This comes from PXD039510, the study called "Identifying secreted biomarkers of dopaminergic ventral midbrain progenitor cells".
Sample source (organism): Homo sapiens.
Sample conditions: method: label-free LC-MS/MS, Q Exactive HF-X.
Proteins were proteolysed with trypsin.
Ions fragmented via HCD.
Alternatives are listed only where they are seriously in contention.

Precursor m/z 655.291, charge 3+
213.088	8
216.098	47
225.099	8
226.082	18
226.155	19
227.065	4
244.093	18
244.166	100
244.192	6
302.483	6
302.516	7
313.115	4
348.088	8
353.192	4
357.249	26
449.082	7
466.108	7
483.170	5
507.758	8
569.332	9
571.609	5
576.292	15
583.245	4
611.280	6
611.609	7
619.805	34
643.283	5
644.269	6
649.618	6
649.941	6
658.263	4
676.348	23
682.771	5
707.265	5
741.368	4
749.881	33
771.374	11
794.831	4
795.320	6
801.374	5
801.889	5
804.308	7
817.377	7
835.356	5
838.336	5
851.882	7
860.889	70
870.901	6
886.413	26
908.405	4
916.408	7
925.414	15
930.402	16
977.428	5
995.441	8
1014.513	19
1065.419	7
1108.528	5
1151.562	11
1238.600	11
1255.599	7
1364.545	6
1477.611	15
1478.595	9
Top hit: NEC[+119.0041]FLSHKDDSPDLPK
Est. probability: 90%
Also possible: none found
Share of listed intensity explained: 72%
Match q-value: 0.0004
Source protein: Albumin (ALB, P02769)
Location: 123-138
Order not shown by the fragments: D9-S11, P12-D13, P15-K16
Annotated peaks: 213.088 -> internal-PD, 216.098 -> a2, 225.099 -> internal-SH, 226.082 -> b2-18, 226.155 -> y2-18, 227.065 -> b2-17, 244.093 -> b2, 244.166 -> y2, 353.192 -> internal-SHK, 357.249 -> y3, 449.082 -> b3-17, 466.108 -> b3, 483.170 -> internal-C[+119.0041]FL, 507.758 -> y9^2+, 569.332 -> y5, 576.292 -> y10^2+, 619.805 -> y11^2+, 649.618 -> parent-17^3+, 676.348 -> y12^2+, 741.368 -> y13-17^2+, 749.881 -> y13^2+, 804.308 -> b13^2+, 851.882 -> y14-18^2+, 860.889 -> y14^2+, 886.413 -> y8, 916.408 -> y15-18^2+, 925.414 -> y15^2+, 1014.513 -> y9, 1151.562 -> y10, 1238.600 -> y11